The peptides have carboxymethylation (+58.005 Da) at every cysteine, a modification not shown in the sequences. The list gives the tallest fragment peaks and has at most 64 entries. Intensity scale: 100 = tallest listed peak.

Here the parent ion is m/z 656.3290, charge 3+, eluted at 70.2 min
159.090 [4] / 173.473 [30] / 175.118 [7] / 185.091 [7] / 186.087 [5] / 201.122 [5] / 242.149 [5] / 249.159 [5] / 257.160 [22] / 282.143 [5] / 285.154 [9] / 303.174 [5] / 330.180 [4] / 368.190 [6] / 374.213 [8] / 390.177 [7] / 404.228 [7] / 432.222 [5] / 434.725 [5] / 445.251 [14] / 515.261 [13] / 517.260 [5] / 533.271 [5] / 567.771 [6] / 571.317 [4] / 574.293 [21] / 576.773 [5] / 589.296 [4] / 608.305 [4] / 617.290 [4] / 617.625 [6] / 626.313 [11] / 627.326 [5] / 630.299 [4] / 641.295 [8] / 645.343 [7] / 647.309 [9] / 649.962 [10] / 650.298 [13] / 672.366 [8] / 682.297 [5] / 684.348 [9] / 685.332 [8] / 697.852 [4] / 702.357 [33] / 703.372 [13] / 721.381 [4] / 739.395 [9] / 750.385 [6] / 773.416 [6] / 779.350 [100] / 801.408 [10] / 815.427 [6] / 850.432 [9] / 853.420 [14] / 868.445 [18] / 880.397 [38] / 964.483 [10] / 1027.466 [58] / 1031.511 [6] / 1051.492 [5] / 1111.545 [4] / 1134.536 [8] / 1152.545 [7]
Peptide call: LGHLQNSWDTLQEAAAGR
ID confidence: 0.99
Mods: none | Formula: C84H131N27O28 | Calculated monoisotopic mass: 1965.9657 Da | Precursor mass error: -0.3 ppm | Cleavages seen: 10 of 17 | Observed mass: 1965.965 Da
Matched peaks: 175.118 y_1, 303.174 y_3, 374.213 y_4, 445.251 y_5, 574.293 y_6, 702.357 y_7, 815.427 y_8, 1031.511 y_10, 750.385 b_7, 1051.492 b_9, 1152.545 b_10, 576.773 b_10²⁺, 684.348 y_7-H2O, 685.332 y_7-NH3, 645.343 b_6-H2O, 1134.536 b_10-H2O, 567.771 b_10-H2O²⁺, 159.090 imm(W)

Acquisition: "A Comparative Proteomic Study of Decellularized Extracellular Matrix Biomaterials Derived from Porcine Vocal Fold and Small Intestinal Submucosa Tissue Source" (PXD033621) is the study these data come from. The origin of the sample is Sus scrofa. Sample details: material: vocal fold; treatment: native (not decellularized). The peptides come from proteins digested with trypsin. Instrument | Orbitrap Fusion.